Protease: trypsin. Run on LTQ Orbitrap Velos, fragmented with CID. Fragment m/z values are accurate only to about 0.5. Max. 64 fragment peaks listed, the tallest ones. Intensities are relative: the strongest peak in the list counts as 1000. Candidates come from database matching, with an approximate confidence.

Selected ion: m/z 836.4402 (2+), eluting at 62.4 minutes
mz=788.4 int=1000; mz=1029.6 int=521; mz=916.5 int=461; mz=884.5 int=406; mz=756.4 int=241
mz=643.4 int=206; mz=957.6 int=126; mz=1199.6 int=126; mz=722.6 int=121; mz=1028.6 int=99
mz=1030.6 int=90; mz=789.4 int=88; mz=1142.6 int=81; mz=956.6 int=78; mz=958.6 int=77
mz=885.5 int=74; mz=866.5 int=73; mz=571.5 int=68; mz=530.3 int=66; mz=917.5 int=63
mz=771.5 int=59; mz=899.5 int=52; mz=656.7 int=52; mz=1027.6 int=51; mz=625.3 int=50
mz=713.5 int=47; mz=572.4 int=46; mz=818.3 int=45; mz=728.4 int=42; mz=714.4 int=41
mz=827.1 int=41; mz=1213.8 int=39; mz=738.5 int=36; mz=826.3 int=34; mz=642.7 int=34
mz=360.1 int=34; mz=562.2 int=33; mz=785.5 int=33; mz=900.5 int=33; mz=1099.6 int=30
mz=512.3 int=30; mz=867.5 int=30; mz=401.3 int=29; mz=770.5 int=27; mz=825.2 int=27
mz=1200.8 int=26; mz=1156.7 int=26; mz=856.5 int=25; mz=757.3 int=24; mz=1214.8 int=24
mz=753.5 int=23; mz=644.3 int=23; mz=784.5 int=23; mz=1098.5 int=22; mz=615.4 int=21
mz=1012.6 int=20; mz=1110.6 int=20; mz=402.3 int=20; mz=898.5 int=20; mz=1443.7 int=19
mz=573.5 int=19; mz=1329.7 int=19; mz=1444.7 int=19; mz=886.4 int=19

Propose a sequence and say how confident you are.
MLDLGILQPESQTAR
Reliability: 0.99

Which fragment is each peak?
y7 at 788.4; y9 at 1029.6; y8 at 916.5; b8 at 884.5; b7 at 756.4; b6 at 643.4; y11 at 1199.6; y9 isotope at 1030.6; y7 isotope at 789.4; y10 at 1142.6; b8 isotope at 885.5; b8-H2O at 866.5; b5 at 530.3; y8 isotope at 917.5; y8-NH3 at 899.5; b6-H2O at 625.3; b7-H2O at 738.5; b3 at 360.1; y5 at 562.2; y8-NH3 isotope at 900.5; b5-H2O at 512.3; y11 isotope at 1200.8; b7 isotope at 757.3; b6 isotope at 644.3; a6 at 615.4; y9-NH3 at 1012.6; b10 at 1110.6; y8-H2O at 898.5

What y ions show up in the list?
y5, y7, y8, y9, y10 and y11.